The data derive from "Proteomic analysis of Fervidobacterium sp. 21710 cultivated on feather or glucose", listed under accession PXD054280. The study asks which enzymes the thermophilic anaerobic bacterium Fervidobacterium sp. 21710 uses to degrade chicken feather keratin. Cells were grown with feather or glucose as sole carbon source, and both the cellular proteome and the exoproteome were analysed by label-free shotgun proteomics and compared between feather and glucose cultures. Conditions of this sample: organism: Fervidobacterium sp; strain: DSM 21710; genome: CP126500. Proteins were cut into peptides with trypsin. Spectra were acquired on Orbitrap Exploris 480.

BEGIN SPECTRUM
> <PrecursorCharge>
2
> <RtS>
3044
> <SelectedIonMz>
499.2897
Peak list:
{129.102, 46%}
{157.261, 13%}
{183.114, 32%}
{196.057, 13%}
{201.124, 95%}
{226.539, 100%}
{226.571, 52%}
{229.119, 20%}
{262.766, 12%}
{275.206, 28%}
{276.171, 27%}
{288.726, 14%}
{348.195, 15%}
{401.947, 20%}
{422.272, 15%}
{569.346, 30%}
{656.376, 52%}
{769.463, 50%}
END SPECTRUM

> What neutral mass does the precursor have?
Neutral mass = 2 × (m/z − 1.00728) = 996.565 Da.

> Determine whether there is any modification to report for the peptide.
Negative.

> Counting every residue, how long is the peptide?
The peptide has 8 residues.

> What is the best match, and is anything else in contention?
EVLSFFKK
How sure: 99%

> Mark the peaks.
- 275.206: y2
- 422.272: y3
- 569.346: y4
- 656.376: y5
- 769.463: y6
- 229.119: b2
- 129.102: y1-H2O
- 201.124: a2
- 276.171: int FK

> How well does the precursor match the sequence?
A theoretical m/z of 499.2895 puts the error at +0.4 ppm.

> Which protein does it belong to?
Sugar ABC transporter substrate-binding protein (JM64_03595, A0A172T2I4, Fervidobacterium pennivorans), residues 227 to 234 (not unique: other genes encoding it, 2).

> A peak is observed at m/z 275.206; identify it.
Peak m/z 275.206 -> y2: the last 2 residues (KK), charge 1+.

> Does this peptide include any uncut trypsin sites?
Total missed: 1 (after K7).